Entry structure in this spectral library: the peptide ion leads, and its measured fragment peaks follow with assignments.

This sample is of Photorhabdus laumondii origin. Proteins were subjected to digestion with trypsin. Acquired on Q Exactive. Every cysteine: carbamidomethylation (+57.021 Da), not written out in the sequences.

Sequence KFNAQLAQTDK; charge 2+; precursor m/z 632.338
(101.072, 0.08) = imm(Q)
(101.108, 0.09) = a1
(110.072, 0.12)
(112.051, 0.04)
(120.081, 0.06) = imm(F)
(129.103, 1.00) = y1-H2O
(130.087, 0.11) = y1-NH3
(136.062, 0.03)
(136.076, 0.08)
(147.113, 0.23) = y1
(157.134, 0.03)
(175.119, 0.04)
(185.165, 0.20)
(200.103, 0.02) = internal AQ
(204.134, 0.03)
(213.160, 0.09)
(226.118, 0.03)
(231.149, 0.07)
(244.129, 0.03) = y2-H2O
(249.160, 0.04)
(258.162, 0.05) = b2-H2O
(259.142, 0.04) = b2-NH3
(262.141, 0.13) = y2
(276.171, 0.10) = b2
(301.152, 0.04) = internal AQT
(313.187, 0.03) = internal AQL
(314.145, 0.03) = internal NAQ
(345.189, 0.04)
(363.188, 0.15) = y3
(373.186, 0.04) = b3-NH3
(390.214, 0.04) = b3
(419.192, 0.04)
(427.232, 0.03) = internal NAQL
(444.230, 0.03)
(461.258, 0.03)
(473.239, 0.03) = y4-H2O
(474.220, 0.04) = y4-NH3
(491.247, 0.09) = y4
(532.248, 0.03)
(562.285, 0.17) = y5
(572.285, 0.04) = b5-NH3
(589.307, 0.04) = b5
(590.292, 0.04)
(608.303, 0.05)
(615.319, 0.04)
(623.336, 0.08) = precursor-H2O++
(623.827, 0.22) = precursor-NH3++
(675.368, 0.13) = y6
(702.395, 0.07) = b6
(766.356, 0.03)
(773.434, 0.07) = b7
(786.404, 0.05) = y7-NH3
(803.426, 0.11) = y7
(874.464, 0.14) = y8
(884.468, 0.02) = b8-NH3
(901.485, 0.04) = b8
(971.484, 0.04) = y9-NH3
(988.507, 0.30) = y9
(1000.545, 0.04)
(1033.459, 0.04)
(1051.472, 0.05)
(1117.567, 0.08) = b10
(1135.575, 0.26) = y10
(1146.559, 0.02)
Conf.: firm, 99%

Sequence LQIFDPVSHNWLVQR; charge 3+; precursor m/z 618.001
(129.102, 0.03)
(131.118, 0.48)
(169.134, 0.19) = internal PV-CO
(175.119, 0.15) = y1
(196.145, 0.04)
(197.129, 0.15) = internal PV
(208.097, 0.09)
(213.087, 0.04) = internal DP
(214.155, 0.15) = a2
(225.099, 0.06) = internal SH
(225.123, 0.28) = b2-NH3
(233.165, 0.22) = internal IF-CO
(235.108, 0.03) = internal FD-CO
(242.150, 1.00) = b2
(261.160, 0.09) = internal IF
(263.103, 0.09) = internal FD
(284.161, 0.09) = internal PVS
(285.159, 0.04) = internal PVS 13C
(286.152, 0.04) = y2-NH3
(303.178, 0.11) = y2
(312.154, 0.04) = internal DPV
(318.181, 0.04)
(355.235, 0.07) = b3
(360.156, 0.05) = internal FDP
(376.186, 0.09) = internal IFD
(387.272, 0.05)
(402.248, 0.13) = y3
(421.219, 0.03) = internal PVSH
(431.236, 0.03)
(476.759, 0.11) = y7++
(486.233, 0.04)
(487.220, 0.03)
(502.299, 0.03) = b4
(515.330, 0.13) = y4
(520.276, 0.28) = y8++
(535.265, 0.03) = internal PVSHN
(569.808, 0.08) = y9++
(574.305, 0.06)
(609.333, 0.06) = y10-H2O++
(609.828, 0.13) = y10-NH3++
(610.322, 0.06) = y10-NH3++ 13C
(667.342, 0.06) = y11-NH3++
(675.849, 0.30) = y11++
(701.410, 0.18) = y5
(730.404, 0.04)
(740.878, 0.03)
(749.383, 0.32) = y12++
(797.419, 0.04) = y13-NH3++
(805.926, 0.36) = y13++
(815.453, 0.33) = y6
(817.473, 0.09)
(818.479, 0.10)
(843.489, 0.03)
(861.444, 0.15) = y14-NH3++
(870.461, 0.03)
(952.512, 0.24) = y7
(973.572, 0.04)
(974.573, 0.14)
(1021.537, 0.04) = y8-H2O
(1022.520, 0.04) = y8-NH3
(1039.545, 0.46) = y8
(1138.611, 0.08) = y9
(1235.667, 0.23) = y10
(1350.692, 0.09) = y11
Conf.: firm, 99%